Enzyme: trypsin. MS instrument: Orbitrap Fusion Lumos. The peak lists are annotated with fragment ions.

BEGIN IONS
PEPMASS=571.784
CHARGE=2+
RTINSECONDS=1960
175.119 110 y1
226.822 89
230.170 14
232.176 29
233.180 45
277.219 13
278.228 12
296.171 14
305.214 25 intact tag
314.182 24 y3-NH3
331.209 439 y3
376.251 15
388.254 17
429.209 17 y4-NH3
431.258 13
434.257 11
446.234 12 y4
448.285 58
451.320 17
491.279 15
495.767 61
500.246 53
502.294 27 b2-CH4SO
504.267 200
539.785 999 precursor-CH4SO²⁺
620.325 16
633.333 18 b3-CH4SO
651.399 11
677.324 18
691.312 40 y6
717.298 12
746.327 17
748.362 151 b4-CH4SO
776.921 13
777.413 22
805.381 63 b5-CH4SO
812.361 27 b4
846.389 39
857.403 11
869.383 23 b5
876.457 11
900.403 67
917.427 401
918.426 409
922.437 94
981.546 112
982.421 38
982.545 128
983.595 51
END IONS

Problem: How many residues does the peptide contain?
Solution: Its length is 7 residues.

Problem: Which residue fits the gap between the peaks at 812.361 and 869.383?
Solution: gap=57.022; residue=glycine (G); residue mass=57.021

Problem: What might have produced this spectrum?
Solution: (+304.21)-M(+15.99)NMDGVR - very likely, 95%

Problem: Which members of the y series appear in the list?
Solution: y1, y3, y4 and y6.